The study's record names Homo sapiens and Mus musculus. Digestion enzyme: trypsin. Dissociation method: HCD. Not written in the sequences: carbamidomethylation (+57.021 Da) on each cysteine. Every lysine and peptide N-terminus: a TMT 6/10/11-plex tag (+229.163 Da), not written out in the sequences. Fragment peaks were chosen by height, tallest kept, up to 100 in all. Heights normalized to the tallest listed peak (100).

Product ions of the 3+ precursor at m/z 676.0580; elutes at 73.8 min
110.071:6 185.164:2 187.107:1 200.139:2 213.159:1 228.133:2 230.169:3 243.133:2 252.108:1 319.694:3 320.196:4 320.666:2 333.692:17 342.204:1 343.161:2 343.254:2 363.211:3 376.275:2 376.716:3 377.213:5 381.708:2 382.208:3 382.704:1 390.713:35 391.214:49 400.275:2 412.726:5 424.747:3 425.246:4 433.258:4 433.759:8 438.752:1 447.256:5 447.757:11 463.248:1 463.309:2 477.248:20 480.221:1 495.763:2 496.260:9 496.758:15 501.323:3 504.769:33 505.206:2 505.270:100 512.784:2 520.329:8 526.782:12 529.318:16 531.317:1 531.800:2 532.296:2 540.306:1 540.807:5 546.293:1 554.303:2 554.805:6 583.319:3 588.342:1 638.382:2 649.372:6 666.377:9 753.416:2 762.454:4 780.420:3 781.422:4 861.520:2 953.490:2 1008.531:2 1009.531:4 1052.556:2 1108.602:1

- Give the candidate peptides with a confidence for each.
  THDGLAEVLVLEGSK - very strong

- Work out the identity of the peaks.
  110.071 is H immonium, 230.169 is intact tag, 320.666 is b4^2+, 376.275 is y1, 412.726 is b6^2+, 463.309 is y2, 477.248 is b7^2+, 520.329 is y3, 526.782 is b8^2+, 583.319 is b9^2+, 649.372 is y4, 753.416 is b5, 762.454 is y5, 861.520 is y6, 953.490 is b7, 1052.556 is b8

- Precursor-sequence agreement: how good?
  That is an error of +0.5 ppm, since the calculated m/z is 676.0577.